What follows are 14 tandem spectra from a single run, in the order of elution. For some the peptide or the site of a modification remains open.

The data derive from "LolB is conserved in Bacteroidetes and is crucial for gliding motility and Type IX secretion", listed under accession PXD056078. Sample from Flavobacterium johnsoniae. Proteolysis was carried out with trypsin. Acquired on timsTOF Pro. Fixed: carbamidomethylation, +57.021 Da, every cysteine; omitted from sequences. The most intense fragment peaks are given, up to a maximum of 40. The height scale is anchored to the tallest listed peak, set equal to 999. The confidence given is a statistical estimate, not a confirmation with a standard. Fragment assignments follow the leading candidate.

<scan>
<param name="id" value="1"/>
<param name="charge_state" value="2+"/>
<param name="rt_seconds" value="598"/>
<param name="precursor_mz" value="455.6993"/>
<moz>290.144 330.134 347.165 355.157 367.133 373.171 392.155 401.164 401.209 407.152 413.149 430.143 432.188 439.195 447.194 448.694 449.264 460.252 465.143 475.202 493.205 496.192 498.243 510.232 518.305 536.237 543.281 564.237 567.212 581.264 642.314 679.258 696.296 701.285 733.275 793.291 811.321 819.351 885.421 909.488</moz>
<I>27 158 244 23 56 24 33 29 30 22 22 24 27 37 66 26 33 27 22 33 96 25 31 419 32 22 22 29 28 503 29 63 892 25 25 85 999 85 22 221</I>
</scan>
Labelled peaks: 290.14 -> y2 +DR, 347.17 -> y3 +G, 510.23 -> y4 +Y, 581.26 -> y5 +A, 696.30 -> y6 +D, 811.32 -> y7 +D, 330.13 -> b3 +VDD, 401.16 -> b4 +A, 564.24 -> b5 +Y, 493.21 -> y4-NH3, 679.26 -> y6-NH3, 373.17 -> a4, 536.24 -> a5, 447.19 -> precursor-NH3^2
Suggested sequence: VDDAYGDR [99%]
Cleavages seen: 6 of 7

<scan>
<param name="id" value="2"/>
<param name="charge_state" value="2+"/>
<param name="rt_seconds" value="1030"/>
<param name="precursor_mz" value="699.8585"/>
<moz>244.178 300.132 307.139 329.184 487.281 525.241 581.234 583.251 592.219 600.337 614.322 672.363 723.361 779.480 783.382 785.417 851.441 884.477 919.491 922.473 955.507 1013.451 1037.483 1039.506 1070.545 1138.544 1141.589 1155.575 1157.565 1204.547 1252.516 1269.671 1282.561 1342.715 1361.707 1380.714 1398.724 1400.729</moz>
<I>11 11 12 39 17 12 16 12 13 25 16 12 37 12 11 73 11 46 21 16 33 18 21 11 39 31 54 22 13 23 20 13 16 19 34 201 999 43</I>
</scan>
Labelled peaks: 600.34 -> y5, 785.42 -> y7 +NA, 884.48 -> y8 +V, 955.51 -> y9 +A, 1070.55 -> y10 +D, 1141.59 -> y11 +A, 1269.67 -> y12 +K, 329.18 -> b3 +EKA, 614.32 -> b6 +DAV, 1155.58 -> b11, 1138.54 -> b11-NH3, 1398.72 -> precursor
Suggested sequence: EKADAVNALNEPK [90%]
Cleavages seen: 8 of 12

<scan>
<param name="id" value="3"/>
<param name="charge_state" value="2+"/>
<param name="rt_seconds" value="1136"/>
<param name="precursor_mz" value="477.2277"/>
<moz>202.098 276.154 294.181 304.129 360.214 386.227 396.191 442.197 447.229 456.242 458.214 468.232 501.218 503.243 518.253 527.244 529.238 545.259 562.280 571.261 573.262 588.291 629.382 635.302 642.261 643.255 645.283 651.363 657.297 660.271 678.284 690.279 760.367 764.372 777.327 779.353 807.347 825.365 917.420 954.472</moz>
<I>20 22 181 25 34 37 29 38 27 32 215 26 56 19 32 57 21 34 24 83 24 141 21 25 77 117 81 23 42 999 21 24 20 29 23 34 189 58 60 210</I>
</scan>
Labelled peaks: 294.18 -> y2 +FK, 458.21 -> b3 +RWD, 660.27 -> b5 +SD, 807.35 -> b6 +F, 527.24 -> b4-H2O, 642.26 -> b5-H2O, 643.26 -> b5-NH3
Suggested sequence: RWDSDFK [55%]

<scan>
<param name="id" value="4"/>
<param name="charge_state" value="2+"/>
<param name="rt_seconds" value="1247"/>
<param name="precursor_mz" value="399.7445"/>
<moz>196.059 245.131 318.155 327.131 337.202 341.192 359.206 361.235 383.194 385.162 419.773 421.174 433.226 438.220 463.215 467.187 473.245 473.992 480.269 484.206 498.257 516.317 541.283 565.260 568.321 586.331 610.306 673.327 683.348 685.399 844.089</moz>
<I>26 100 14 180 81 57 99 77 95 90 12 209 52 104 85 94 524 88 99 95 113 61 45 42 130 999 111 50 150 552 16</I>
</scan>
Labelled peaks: 359.21 -> y3 +PSR, 473.25 -> y4 +N, 586.33 -> y5 +I, 685.40 -> y6 +V, 341.19 -> y3-H2O, 568.32 -> y5-H2O
Suggested sequence: LVINPSR [99%]
Cleavages seen: 4 of 6

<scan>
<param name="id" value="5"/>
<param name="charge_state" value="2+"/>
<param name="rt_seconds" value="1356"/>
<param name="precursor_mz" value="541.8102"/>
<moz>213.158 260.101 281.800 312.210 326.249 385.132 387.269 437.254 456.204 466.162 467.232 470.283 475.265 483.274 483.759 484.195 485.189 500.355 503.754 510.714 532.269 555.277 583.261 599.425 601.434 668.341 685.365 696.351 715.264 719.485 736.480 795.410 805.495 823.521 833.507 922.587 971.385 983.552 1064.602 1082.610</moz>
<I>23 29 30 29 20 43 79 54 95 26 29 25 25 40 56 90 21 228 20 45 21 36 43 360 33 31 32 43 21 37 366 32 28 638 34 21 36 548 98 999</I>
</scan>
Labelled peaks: 387.27 -> y3 +VLR, 500.36 -> y4 +I, 599.43 -> y5 +V, 736.48 -> y6 +H, 823.52 -> y7 +S, 983.55 -> y8 +C, 484.20 -> b4, 583.26 -> b5 +V, 696.35 -> b6 +I, 795.41 -> b7 +V, 805.50 -> y7-H2O, 483.27 -> y8-H2O^2, 483.76 -> y8-NH3^2, 456.20 -> a4, 1082.61 -> precursor, 213.16 -> internal VI
Suggested sequence: VCSHVIVLR [99%]
Cleavages seen: 7 of 8

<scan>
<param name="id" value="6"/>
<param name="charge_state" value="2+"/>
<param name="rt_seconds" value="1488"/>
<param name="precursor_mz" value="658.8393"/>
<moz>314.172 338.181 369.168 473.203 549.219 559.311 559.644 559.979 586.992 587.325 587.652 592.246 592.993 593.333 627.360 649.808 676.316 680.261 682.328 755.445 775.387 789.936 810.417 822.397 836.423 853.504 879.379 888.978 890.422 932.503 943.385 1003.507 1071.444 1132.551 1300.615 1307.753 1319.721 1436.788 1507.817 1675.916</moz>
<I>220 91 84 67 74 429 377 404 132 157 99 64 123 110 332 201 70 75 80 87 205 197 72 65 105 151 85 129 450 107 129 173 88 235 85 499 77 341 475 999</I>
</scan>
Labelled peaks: 890.42 -> y8, 1003.51 -> y9 +L, 1132.55 -> y10 +E, 314.17 -> b3 +LAE
Suggested sequence: LAELDDQNISAK [90%]
Cleavages seen: 3 of 11
Probably mixed in: ISTPAAEPVQEVKPVQQR (3+, m/z 659.70): 627.36 -> y5, 1307.75 -> y11, 1436.79 -> y12, 1507.82 -> y13, 1675.92 -> y15

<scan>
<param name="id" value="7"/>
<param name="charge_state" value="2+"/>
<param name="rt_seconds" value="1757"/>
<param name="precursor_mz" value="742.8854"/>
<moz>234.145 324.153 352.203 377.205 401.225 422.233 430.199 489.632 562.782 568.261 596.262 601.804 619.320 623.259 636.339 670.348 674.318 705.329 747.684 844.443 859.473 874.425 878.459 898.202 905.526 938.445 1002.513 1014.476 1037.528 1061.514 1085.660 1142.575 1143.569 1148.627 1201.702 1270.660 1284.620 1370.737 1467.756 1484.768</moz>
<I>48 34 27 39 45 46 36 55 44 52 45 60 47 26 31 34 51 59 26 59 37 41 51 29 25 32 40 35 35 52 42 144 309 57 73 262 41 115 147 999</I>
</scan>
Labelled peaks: 234.15 -> y2 +SK, 1142.58 -> y10, 1270.66 -> y11 +K, 562.78 -> y10-H2O^2, 422.23 -> b4-H2O, 1484.77 -> precursor
Suggested sequence: DVKPTTGFYEISK [90%]
Cleavages seen: 3 of 12

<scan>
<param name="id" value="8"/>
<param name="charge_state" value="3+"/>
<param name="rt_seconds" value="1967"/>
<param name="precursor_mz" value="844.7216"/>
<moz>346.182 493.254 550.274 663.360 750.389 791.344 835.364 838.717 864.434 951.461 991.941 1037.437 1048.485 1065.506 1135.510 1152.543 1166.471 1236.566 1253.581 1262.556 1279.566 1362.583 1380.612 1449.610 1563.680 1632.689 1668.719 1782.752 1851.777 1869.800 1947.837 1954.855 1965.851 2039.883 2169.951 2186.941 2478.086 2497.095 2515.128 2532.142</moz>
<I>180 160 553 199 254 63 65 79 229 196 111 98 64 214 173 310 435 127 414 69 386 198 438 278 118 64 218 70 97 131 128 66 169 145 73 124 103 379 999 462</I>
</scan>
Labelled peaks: 346.18 -> y3 +GNR, 493.25 -> y4 +F, 550.27 -> y5 +G, 663.36 -> y6 +L, 750.39 -> y7 +S, 864.43 -> y8 +N, 951.46 -> y9 +S, 1065.51 -> y10 +N, 1152.54 -> y11 +S, 1253.58 -> y12 +T, 1135.51 -> y21^2, 835.36 -> b7, 1037.44 -> b9 +SD, 1166.47 -> b10 +E, 1279.57 -> b11 +L, 1380.61 -> b12 +T, 791.34 -> b14^2 +SN, 1668.72 -> b15 +S, 1782.75 -> b16 +N, 1869.80 -> b17 +S, 991.94 -> b18^2 +L, 2039.88 -> b19 +G, 2186.94 -> b20 +F, 1048.49 -> y10-NH3, 1236.57 -> y12-NH3, 1262.56 -> b11-NH3, 1362.58 -> b12-H2O, 1449.61 -> b13-H2O, 1563.68 -> b14-H2O, 1851.78 -> b17-H2O, 1965.85 -> b18-NH3, 2169.95 -> b20-NH3, 838.72 -> precursor-H2O^3, 2532.14 -> precursor
Suggested sequence: YVFHNSSSDELTSNSNSLGFGNR [99%]
Cleavages seen: 14 of 22

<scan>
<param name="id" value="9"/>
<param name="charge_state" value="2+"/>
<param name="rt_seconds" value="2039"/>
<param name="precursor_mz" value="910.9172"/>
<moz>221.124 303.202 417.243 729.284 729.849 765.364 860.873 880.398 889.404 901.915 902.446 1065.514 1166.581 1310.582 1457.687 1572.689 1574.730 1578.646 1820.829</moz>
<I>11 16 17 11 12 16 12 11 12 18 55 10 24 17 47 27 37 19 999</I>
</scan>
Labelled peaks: 303.20 -> y3 +GVK, 417.24 -> y4 +N, 902.45 -> y8, 1065.51 -> y9 +Y, 1166.58 -> y10 +T, 1457.69 -> y13 +FGS, 1572.69 -> y14 +D, 901.92 -> precursor-H2O^2, 1820.83 -> precursor
Suggested sequence: TFDFGSTYHNSFNGVK [90%]
Cleavages seen: 7 of 15

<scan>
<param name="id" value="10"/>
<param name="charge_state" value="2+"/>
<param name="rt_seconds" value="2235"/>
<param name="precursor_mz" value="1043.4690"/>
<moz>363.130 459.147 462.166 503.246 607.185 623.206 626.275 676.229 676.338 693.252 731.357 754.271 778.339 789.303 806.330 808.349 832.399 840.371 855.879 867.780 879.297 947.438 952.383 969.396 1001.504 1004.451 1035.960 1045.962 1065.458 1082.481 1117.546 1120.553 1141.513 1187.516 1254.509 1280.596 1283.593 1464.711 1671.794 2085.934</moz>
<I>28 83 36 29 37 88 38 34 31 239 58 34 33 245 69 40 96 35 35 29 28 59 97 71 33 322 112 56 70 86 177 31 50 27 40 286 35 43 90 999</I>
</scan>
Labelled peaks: 731.36 -> y7, 832.40 -> y8 +T, 947.44 -> y9 +D, 1004.45 -> y10 +G, 1117.55 -> y11 +L, 1280.60 -> y12 +Y, 1464.71 -> y14 +AL, 459.15 -> b4, 693.25 -> b6 +YA, 806.33 -> b7 +L, 969.40 -> b8 +Y, 1082.48 -> b9 +L, 1254.51 -> b11 +GD, 676.23 -> b6-NH3, 789.30 -> b7-NH3, 952.38 -> b8-NH3, 1065.46 -> b9-NH3, 778.34 -> a7, 2085.93 -> precursor
Suggested sequence: NDNDYALYLGDTGPDSVEK [99%]
Cleavages seen: 9 of 18

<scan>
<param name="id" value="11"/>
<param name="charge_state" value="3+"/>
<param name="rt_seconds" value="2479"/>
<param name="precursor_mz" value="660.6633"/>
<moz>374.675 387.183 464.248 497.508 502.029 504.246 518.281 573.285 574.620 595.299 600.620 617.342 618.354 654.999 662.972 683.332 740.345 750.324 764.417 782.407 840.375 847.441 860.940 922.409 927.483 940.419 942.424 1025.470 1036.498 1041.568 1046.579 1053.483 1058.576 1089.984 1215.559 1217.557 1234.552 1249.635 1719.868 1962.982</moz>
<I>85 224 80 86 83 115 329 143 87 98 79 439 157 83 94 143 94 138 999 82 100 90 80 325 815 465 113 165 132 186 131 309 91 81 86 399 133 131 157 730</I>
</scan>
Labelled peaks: 518.28 -> y4, 617.34 -> y5 +V, 764.42 -> y6 +F, 927.48 -> y7 +Y, 464.25 -> y7^2, 1719.87 -> y14, 740.35 -> b6, 940.42 -> b8 +EA, 1053.48 -> b9 +L, 387.18 -> y3-H2O, 922.41 -> b8-H2O, 655.00 -> precursor-NH3^3
Suggested sequence: EMHKVDEALYFVIEEK [90%]
Cleavages seen: 7 of 15

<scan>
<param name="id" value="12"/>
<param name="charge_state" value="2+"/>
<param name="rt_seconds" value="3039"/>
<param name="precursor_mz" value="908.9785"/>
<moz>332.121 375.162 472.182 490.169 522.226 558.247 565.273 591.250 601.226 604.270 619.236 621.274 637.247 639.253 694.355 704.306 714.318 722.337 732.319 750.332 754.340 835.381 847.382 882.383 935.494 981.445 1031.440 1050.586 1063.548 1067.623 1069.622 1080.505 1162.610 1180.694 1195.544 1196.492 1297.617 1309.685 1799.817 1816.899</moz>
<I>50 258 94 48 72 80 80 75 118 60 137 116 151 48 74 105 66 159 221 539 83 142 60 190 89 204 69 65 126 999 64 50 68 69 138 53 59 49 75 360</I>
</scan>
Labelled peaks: 1067.62 -> y9, 1180.69 -> y10 +I, 637.25 -> b6, 750.33 -> b7 +I, 847.38 -> b8 +P, 1050.59 -> y9-NH3, 619.24 -> b6-H2O, 732.32 -> b7-H2O, 722.34 -> a7
Suggested sequence: GTEDSFIPIQQILNNK [90%]
Cleavages seen: 3 of 15
Probably mixed in: GTDTFVDVVEGMQFDR (2+, m/z 908.42): 565.27 -> y4, 835.38 -> b8, 882.38 -> y7, 981.45 -> y8, 1195.54 -> y10

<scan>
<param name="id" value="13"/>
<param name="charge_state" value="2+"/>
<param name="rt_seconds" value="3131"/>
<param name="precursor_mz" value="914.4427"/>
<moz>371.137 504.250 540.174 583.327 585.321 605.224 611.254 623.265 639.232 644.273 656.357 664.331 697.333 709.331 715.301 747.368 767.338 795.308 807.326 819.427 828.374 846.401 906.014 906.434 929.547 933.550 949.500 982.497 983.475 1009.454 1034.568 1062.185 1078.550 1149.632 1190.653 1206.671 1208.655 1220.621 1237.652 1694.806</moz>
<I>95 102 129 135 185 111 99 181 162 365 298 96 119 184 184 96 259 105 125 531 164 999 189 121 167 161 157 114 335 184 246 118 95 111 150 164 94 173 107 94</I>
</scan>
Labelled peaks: 504.25 -> y4, 846.40 -> y8, 1009.45 -> y9 +Y, 656.36 -> b7, 819.43 -> b8 +Y, 982.50 -> b9 +Y, 828.37 -> y8-H2O, 644.27 -> internal PSASWD
Suggested sequence: APVTSSIYYPSASWDAL [90%]
Cleavages seen: 4 of 16

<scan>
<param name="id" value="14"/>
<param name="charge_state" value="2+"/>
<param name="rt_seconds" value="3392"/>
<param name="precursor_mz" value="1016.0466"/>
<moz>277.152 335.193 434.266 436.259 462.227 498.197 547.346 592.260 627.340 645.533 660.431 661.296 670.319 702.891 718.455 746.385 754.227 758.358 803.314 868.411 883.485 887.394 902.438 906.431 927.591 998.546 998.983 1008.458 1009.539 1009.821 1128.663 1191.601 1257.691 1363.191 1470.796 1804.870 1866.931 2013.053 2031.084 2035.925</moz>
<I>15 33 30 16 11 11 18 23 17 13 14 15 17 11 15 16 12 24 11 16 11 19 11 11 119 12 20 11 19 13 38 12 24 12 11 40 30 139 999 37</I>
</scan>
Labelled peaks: 335.19 -> y3 +TSK, 434.27 -> y4 +V, 547.35 -> y5 +I, 660.43 -> y6 +L, 927.59 -> y9 +PLG, 1128.66 -> y11 +NS, 702.89 -> y13^2 +FE, 2031.08 -> precursor
Suggested sequence: NLGLDNFENSPLGLIVTSK [90%]
Cleavages seen: 7 of 18